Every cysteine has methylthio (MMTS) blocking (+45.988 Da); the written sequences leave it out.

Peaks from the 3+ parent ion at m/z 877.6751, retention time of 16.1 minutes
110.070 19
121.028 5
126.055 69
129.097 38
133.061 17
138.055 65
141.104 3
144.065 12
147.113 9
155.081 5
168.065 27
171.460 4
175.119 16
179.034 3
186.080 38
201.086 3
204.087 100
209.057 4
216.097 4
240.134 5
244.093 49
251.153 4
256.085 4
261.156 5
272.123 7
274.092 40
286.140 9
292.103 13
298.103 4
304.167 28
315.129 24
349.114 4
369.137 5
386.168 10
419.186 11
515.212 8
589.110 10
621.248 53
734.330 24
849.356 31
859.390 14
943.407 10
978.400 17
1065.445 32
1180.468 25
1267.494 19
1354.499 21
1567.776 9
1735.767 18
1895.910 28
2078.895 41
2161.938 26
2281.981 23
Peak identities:
175.12  y1 +R
304.17  y2 +E
419.19  y3 +D
621.25  y5 +SD
734.33  y6 +I
849.36  y7 +D
978.40  y8 +E
1065.45  y9 +S
1180.47  y10 +D
1267.49  y11 +S
244.09  b2 +DQ
315.13  b3 +A
386.17  b4 +A
515.21  b5 +E
298.10  b3-17
369.14  b4-17
216.10  a2
272.12  int AAE
Match: DQAAEASVDENM[+15.9949]SSDSEDISDDER, probability 99%
Molecular formula: C99H155N29O53S; Calculated monoisotopic mass: 2630.0046 Da; Precursor error: -0.4 ppm; Share of listed intensity explained: 34%; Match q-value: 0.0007

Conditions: The sample under study is from Acipenser baerii. Experimental condition: material: seminal plasma; treatment: LH-RH injection. Peptides were generated by digestion with trypsin. The mass spectrometer was Orbitrap Exploris 480.